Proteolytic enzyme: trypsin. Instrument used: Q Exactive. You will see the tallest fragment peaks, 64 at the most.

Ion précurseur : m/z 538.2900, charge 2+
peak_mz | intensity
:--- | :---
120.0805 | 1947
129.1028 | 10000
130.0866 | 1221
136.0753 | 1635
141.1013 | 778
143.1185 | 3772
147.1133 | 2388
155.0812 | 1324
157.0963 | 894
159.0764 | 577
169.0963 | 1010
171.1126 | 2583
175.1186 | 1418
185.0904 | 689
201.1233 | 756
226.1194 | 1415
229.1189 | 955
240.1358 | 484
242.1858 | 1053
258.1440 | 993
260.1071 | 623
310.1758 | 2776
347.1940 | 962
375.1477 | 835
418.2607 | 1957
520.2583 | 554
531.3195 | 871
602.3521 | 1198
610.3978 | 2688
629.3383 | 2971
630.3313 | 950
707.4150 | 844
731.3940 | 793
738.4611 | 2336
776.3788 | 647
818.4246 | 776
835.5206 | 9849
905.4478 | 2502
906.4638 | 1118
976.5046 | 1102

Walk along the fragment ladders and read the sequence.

Precursor record: m/z 538.2900 | charge 2+ | neutral mass 1074.565 Da.

y series from the C-terminal end, starting value H2O + H+ (19.018):
y1 147.1133: +128.0955 = K
y3 347.1940: +200.0807 = possibly A + E (order not shown)
y5 531.3195: +184.1255 = possibly A + L/I (order not shown)
y6 602.3521: +71.0326 = A
y7 731.3940: +129.0419 = E
y8 818.4246: +87.0306 = S
y9 905.4478: +87.0232 = S
y10 976.5046: +71.0568 = A
Interval from the last y ion to the full peptide (MH+): 99.07 = V

In the b series, reading runs from the N-terminus and begins at a proton (1.007):
b2 171.1126: +170.1053 = possibly A + V, or G + L/I (order not shown)
b3 258.1440: +87.0314 = S

That gives VASSEA<gap 184.1255><gap 200.0807>K; these steps do not settle the rest.

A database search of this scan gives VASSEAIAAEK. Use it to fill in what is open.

IA weighs 184.121, for the gap of 184.1255.
AE weighs 200.080, for the gap of 200.0807.
The whole peptide comes to 1074.556 Da, against 1074.565 measured.

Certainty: fairly high
Interpreted peaks: [(147.11, "y1"), (347.19, "y3"), (531.32, "y5"), (602.35, "y6"), (731.39, "y7"), (818.42, "y8"), (905.45, "y9"), (976.50, "y10"), (171.11, "b2"), (258.14, "b3"), (129.10, "y1-H2O"), (130.09, "y1-NH3"), (240.14, "b3-H2O"), (143.12, "a2")]